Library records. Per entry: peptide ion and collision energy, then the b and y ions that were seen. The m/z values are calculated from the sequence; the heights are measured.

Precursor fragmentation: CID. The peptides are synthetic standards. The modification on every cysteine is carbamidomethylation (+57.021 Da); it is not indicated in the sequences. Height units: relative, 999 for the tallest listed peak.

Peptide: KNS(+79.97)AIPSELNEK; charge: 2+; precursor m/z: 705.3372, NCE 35
243.15:60 = b(2)+
390.20:30 = y(3)+
503.28:70 = y(4)+
594.26:330 = b(5)+
632.33:20 = y(5)+
641.29:30 = y(11)++
691.32:10 = b(6)+
719.36:20 = y(6)+
816.41:999 = y(7)+
907.39:30 = b(8)+
929.49:90 = y(8)+
1000.53:80 = y(9)+
1020.48:20 = b(9)+
1134.52:10 = b(10)+
1167.53:40 = y(10)+
1263.56:30 = b(11)+
1281.57:30 = y(11)+

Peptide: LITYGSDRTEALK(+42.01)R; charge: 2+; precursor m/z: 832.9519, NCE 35
328.22:140 = b(3)+
345.22:90 = y(2)+
453.74:30 = b(8)++
458.31:999 = y(3)+
491.29:30 = b(4)+
504.26:30 = b(9)++
515.79:80 = y(8)++
529.35:519 = y(4)+
548.31:60 = b(5)+
559.30:90 = y(9)++
568.78:40 = b(10)++
587.81:120 = y(10)++
604.30:40 = b(11)++
635.34:50 = b(6)+
658.39:150 = y(5)+
660.84:200 = b(12)++
669.34:110 = y(11)++
719.87:100 = y(12)++
745.90:70 = b(13)++
750.37:120 = b(7)+
759.44:420 = y(6)+
776.41:280 = y(13)++
906.47:130 = b(8)+
915.54:290 = y(7)+
1007.52:20 = b(9)+
1030.56:20 = y(8)+
1117.60:20 = y(9)+
1136.56:569 = b(10)+
1174.62:20 = y(10)+
1207.60:110 = b(11)+
1320.68:350 = b(12)+
1337.68:120 = y(11)+
1438.73:200 = y(12)+
1490.78:490 = b(13)+

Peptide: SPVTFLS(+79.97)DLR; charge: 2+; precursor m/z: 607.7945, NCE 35
175.12:100 = y(1)+
185.09:80 = b(2)+
284.16:360 = b(3)+
288.20:859 = y(2)+
342.16:30 = y(5)++
385.21:310 = b(4)+
403.23:160 = y(3)+
415.69:170 = y(6)++
466.22:210 = y(7)++
515.75:490 = y(8)++
532.28:320 = b(5)+
564.28:999 = y(9)++
570.23:769 = y(4)+
645.36:170 = b(6)+
683.31:180 = y(5)+
812.36:60 = b(7)+
830.38:579 = y(6)+
927.39:400 = b(8)+
931.43:809 = y(7)+
1030.50:190 = y(8)+
1040.47:80 = b(9)+

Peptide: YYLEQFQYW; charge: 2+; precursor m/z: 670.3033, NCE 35
205.10:263 = y(1)+
327.13:105 = b(2)+
368.16:544 = y(2)+
440.22:88 = b(3)+
496.22:999 = y(3)+
569.26:701 = b(4)+
643.29:982 = y(4)+
697.32:649 = b(5)+
771.35:684 = y(5)+
844.39:508 = b(6)+
900.39:193 = y(6)+
972.45:544 = b(7)+
1013.47:53 = y(7)+
1135.51:929 = b(8)+